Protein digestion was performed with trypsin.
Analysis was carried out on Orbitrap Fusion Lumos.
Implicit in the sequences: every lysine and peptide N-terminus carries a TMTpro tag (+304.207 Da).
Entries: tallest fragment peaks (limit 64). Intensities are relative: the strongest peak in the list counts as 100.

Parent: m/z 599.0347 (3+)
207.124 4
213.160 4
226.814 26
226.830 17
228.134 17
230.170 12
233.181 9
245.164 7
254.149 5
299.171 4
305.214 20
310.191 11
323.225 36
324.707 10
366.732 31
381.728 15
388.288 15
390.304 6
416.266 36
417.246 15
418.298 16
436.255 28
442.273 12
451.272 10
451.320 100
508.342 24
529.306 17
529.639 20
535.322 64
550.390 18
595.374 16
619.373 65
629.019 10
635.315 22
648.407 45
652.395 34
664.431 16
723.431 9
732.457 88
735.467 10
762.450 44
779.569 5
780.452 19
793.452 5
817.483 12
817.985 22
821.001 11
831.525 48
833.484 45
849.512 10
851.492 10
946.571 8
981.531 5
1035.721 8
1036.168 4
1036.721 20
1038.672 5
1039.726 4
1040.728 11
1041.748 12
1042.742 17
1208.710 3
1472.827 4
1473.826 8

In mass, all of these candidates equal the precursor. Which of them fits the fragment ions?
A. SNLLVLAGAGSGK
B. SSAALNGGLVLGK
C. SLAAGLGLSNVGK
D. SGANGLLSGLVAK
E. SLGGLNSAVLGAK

Option A, SNLLVLAGAGSGK. Number of matched b and y ions: 10 for A, 2 for B, 2 for C, 1 for D and 3 for E.

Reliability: 99%
Peaks accounted for:
451.320  y1
508.342  y2
595.374  y3
652.395  y4
723.431  y5
780.452  y6
851.492  y7
619.373  b3
732.457  b4
831.525  b5
381.728  y6-H2O(2+)
833.484  y7-H2O
417.246  y7-H2O(2+)
946.571  y8-H2O
213.160  internal-LV
228.134  internal-NL
305.214  tag ion
Probable co-eluting peptide: MVINALNANVK/3 at m/z 599.03, with b2 535.322, y2 550.390, b3 648.407, y3 664.431, y4 735.467, b4 762.450, y5 849.512